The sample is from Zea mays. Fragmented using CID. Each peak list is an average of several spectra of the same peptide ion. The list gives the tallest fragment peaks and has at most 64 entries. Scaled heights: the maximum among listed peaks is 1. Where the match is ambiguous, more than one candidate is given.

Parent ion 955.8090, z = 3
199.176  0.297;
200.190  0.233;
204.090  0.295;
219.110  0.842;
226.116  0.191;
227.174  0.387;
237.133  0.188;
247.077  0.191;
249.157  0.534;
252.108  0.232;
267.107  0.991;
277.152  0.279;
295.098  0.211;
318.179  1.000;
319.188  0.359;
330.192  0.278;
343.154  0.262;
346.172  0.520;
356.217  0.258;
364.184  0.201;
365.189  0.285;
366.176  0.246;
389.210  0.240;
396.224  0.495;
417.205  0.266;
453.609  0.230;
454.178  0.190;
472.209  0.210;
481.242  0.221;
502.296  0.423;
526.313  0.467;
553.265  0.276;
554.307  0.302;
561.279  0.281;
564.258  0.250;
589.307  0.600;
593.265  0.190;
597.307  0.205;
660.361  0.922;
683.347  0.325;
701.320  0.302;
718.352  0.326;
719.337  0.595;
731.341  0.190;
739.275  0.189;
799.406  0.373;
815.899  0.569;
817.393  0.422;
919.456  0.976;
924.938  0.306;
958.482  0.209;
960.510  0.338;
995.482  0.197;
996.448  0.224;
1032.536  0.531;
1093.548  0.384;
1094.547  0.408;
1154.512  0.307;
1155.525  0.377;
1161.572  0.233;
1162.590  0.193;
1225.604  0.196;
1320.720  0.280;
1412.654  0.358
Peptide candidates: {"AFVVHELEDDLGKGGHELSLSTGNAGGR": "high, 90%"}
Modifications: none | Chemical formula: C122H193N37O43 | Calculated mass: 2864.4053 Da | Intensity explained: 35% | Bond coverage: 11 of 27 | Stretches of unproven order: A1-F2, V4-H5, L7-D10, G12-K13, G14-H16, S19-L20, S21-R28
Peak identities: b2 = 219.110 | int. GGH = 252.108 | b3 = 318.179 | b3 iso1 = 319.188 | int. VHE = 366.176 | a5 = 526.313 | b5 = 554.307 | b6 = 683.347 | y8-H2O = 701.320 | b13-H2O²⁺ = 718.352 | y8 = 719.337 | y17²⁺ = 799.406 | y10 = 919.456 | y11 = 1032.536 | b10 = 1155.525 | y12 = 1161.572 | y12 iso1 = 1162.590 | y15 = 1412.654